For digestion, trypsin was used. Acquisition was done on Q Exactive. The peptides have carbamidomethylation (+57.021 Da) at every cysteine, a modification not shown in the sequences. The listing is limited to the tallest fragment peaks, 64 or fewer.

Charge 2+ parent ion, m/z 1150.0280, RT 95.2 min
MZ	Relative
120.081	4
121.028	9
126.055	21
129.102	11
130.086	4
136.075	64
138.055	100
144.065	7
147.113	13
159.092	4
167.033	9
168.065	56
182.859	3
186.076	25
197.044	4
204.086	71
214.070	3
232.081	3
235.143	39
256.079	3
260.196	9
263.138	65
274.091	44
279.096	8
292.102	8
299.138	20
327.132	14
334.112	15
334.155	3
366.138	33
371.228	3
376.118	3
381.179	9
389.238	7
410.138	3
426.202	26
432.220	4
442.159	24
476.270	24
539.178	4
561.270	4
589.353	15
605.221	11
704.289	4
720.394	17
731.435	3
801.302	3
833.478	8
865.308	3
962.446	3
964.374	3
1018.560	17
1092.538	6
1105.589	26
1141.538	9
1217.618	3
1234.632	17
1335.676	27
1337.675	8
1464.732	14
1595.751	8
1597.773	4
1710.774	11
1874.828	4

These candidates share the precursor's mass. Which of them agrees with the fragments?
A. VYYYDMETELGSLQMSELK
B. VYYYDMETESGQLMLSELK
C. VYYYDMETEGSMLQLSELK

B
Matching the b and y ions to the spectrum gives 14 for A, 18 for B and 15 for C.

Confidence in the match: 99%
Ion assignments:
129.102: y1-H2O
130.086: y1-NH3
136.075: immonium Y
147.113: y1
235.143: a2
260.196: y2
263.138: b2
279.096: internal-YD
299.138: internal-YY-CO
327.132: internal-YY
371.228: y3-H2O
376.118: internal-DME
389.238: y3
410.138: internal-YDM
426.202: b3
442.159: internal-YYD
476.270: y4
539.178: internal-YDME
589.353: y5
605.221: internal-YYYD
704.289: b5
720.394: y6
833.478: y7
964.374: b7
1018.560: y9
1105.589: y10
1234.632: y11
1335.676: y12
1464.732: y13
1595.751: y14
1710.774: y15